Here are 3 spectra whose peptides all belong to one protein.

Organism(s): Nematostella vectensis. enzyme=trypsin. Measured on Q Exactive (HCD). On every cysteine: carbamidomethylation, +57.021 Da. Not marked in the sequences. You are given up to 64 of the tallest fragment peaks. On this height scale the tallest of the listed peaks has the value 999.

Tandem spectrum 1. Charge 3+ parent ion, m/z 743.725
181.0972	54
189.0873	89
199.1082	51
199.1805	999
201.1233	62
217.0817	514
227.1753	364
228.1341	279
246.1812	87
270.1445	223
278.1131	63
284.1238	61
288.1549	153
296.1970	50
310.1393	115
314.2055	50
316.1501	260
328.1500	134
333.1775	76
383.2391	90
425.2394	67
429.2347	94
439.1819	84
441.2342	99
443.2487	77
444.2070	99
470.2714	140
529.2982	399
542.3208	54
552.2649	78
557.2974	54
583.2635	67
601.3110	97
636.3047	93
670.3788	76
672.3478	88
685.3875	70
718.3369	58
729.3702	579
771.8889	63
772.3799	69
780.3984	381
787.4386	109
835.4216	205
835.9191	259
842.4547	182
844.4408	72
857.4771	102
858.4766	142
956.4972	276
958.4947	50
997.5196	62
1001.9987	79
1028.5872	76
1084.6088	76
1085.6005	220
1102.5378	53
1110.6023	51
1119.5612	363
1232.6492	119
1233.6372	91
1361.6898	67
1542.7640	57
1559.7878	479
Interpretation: IISEVQPTEIYNLGAMSHVK (firm)
Assignments: 246.1812 -> y2, 383.2391 -> y3, 470.2714 -> y4, 601.3110 -> y5, 672.3478 -> y6, 729.3702 -> y7, 842.4547 -> y8, 956.4972 -> y9, 1119.5612 -> y10, 1232.6492 -> y11, 1361.6898 -> y12, 1559.7878 -> y14, 780.3984 -> y14 2+, 1001.9987 -> y18 2+, 227.1753 -> b2, 314.2055 -> b3, 443.2487 -> b4, 542.3208 -> b5, 670.3788 -> b6, 997.5196 -> b9, 1110.6023 -> b10, 1102.5378 -> y10-NH3, 1542.7640 -> y14-NH3, 771.8889 -> y14-NH3 2+, 835.4216 -> y15-H2O 2+, 835.9191 -> y15-NH3 2+, 296.1970 -> b3-H2O, 425.2394 -> b4-H2O, 199.1805 -> a2, 181.0972 -> int(PT-H2O), 189.0873 -> int(SE-CO), 199.1082 -> int(PT), 201.1233 -> int(IS), 217.0817 -> int(SE), 228.1341 -> int(VQ), 278.1131 -> int(YN), 310.1393 -> int(PTE-H2O), 316.1501 -> int(SEV), 328.1500 -> int(PTE), 429.2347 -> int(ISEV), 441.2342 -> int(PTEI), 444.2070 -> int(SEVQ), 718.3369 -> int(PTEIYN)

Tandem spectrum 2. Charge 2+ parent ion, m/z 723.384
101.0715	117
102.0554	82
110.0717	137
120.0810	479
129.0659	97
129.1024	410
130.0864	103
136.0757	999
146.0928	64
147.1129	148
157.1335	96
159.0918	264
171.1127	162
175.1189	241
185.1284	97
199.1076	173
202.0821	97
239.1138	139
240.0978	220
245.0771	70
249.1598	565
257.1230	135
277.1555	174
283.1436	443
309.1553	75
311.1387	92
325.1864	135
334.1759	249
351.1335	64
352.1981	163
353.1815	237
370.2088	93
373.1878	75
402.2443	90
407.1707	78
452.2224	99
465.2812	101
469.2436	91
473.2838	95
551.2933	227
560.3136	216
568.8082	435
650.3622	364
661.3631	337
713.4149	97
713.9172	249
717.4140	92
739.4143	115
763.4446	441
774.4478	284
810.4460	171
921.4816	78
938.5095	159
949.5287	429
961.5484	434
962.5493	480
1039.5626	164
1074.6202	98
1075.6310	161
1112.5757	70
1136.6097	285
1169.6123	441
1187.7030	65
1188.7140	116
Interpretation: LYGYWIVVNYR (firm)
Assignments: 175.1189 -> y1, 452.2224 -> y3, 551.2933 -> y4, 650.3622 -> y5, 763.4446 -> y6, 949.5287 -> y7, 1112.5757 -> y8, 1169.6123 -> y9, 277.1555 -> b2, 334.1759 -> b3, 249.1598 -> a2, 407.1707 -> int(GYW), 136.0757 -> Imm-Y, 159.0918 -> Imm-W

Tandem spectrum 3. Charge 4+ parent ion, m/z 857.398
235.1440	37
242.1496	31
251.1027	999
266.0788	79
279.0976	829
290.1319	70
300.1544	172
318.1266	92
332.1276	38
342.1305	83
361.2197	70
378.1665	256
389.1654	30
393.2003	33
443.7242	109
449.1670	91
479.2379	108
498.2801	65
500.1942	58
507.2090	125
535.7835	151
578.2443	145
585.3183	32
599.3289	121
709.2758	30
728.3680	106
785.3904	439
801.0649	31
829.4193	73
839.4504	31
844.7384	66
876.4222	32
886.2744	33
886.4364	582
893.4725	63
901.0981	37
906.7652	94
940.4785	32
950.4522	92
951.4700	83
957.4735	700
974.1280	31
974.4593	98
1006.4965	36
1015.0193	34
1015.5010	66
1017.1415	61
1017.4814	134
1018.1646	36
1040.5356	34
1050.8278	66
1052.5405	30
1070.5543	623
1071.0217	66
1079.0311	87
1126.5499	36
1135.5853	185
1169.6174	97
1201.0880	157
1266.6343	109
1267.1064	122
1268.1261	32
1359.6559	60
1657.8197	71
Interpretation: DYVEAMWMMLQQDKPEDFVIATGETHSVR (firm)
Assignments: 361.2197 -> y3, 498.2801 -> y4, 599.3289 -> y5, 728.3680 -> y6, 785.3904 -> y7, 393.2003 -> y7 2+, 886.4364 -> y8, 443.7242 -> y8 2+, 957.4735 -> y9, 479.2379 -> y9 2+, 1070.5543 -> y10, 535.7835 -> y10 2+, 1169.6174 -> y11, 585.3183 -> y11 2+, 1657.8197 -> y15, 829.4193 -> y15 2+, 893.4725 -> y16 2+, 1015.0193 -> y18 2+, 1079.0311 -> y19 2+, 1135.5853 -> y20 2+, 1201.0880 -> y21 2+, 801.0649 -> y21 3+, 1266.6343 -> y22 2+, 844.7384 -> y22 3+, 1359.6559 -> y23 2+, 906.7652 -> y23 3+, 950.4522 -> y24 3+, 974.1280 -> y25 3+, 1017.1415 -> y26 3+, 279.0976 -> b2, 378.1665 -> b3, 507.2090 -> b4, 578.2443 -> b5, 709.2758 -> b6, 1052.5405 -> y10-H2O, 1006.4965 -> y18-NH3 2+, 1126.5499 -> y20-H2O 2+, 251.1027 -> a2, 242.1496 -> int(LQ), 290.1319 -> int(MW-CO), 300.1544 -> int(VEA), 318.1266 -> int(MW), 332.1276 -> int(EAM), 342.1305 -> int(PED), 389.1654 -> int(AMW), 449.1670 -> int(MWM), 974.4593 -> y25 3+ 13C, 1017.4814 -> y26 3+ 13C

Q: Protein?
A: GDP-mannose 4,6-dehydratase (NEMVEDRAFT_v1g248392, A7T0R9).

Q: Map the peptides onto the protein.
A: IISEVQPTEIYNLGAMSHVK (82-101), LYGYWIVVNYR (170-180), DYVEAMWMMLQQDKPEDFVIATGETHSVR (240-268).

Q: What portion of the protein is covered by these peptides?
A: They account for 60 of the protein's 358 residues (17%).